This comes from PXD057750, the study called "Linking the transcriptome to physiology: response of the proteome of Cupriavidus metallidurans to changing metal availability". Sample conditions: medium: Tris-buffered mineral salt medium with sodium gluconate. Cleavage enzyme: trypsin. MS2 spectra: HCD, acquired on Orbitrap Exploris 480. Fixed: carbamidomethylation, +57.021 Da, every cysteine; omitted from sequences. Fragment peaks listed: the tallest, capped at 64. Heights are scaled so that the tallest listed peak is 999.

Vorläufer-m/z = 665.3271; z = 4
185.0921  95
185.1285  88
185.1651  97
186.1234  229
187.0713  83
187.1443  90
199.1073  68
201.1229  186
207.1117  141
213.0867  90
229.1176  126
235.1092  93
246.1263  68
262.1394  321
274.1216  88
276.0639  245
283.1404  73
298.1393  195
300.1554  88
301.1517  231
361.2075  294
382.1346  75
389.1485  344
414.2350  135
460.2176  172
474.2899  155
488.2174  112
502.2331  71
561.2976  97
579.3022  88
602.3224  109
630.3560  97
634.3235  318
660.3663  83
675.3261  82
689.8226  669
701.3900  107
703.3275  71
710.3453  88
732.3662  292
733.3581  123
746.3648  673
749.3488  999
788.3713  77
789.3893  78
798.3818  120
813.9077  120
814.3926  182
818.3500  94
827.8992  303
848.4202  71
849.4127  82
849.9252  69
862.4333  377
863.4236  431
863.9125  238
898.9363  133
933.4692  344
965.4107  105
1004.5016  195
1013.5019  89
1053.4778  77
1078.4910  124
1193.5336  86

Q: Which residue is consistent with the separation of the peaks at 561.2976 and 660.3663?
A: For a gap of 99.0687, the match is valine (V), with residue mass 99.0684.

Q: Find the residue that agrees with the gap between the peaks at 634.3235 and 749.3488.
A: Observed difference: 115.0253. Matching residue: aspartate (D). Residue mass: 115.0269.

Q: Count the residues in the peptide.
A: It has 23 residues.

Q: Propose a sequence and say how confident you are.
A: GKDIFVEAHHEDLYAAIDCLVDK
Match probability: 0.99

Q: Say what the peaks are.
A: y2 at 262.1394; y3 at 361.2075; y4 at 474.2899; y5 at 634.3235; y6 at 749.3488; y7 at 862.4333; y8 at 933.4692; y9 at 1004.5016; b2 at 186.1234; b3 at 301.1517; b4 at 414.2350; b5 at 561.2976; b6 at 660.3663; b12²⁺ at 689.8226; b12³⁺ at 460.2176; b13²⁺ at 746.3648; b14²⁺ at 827.8992; b15²⁺ at 863.4236; b16²⁺ at 898.9363; b3-H2O at 283.1404; b4-NH3²⁺ at 199.1073; int(AI) at 185.1285; int(DI-CO) at 201.1229; int(YA-CO) at 207.1117; int(DI) at 229.1176; int(YA) at 235.1092; int(CL-CO) at 246.1263; int(CL) at 274.1216; int(DC) at 276.0639; int(VEA) at 300.1554; int(HED) at 382.1346; int(IDC) at 389.1485; int(DCLV) at 488.2174; int(IDCL) at 502.2331

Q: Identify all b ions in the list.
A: b2, b3, b4, b5, b6, b12, b13, b14, b15 and b16.

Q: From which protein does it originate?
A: Ribosome hibernation promoting factor (rpoX, Q1LRN8), residues 63 to 85.

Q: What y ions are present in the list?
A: y2, y3, y4, y5, y6, y7, y8 and y9.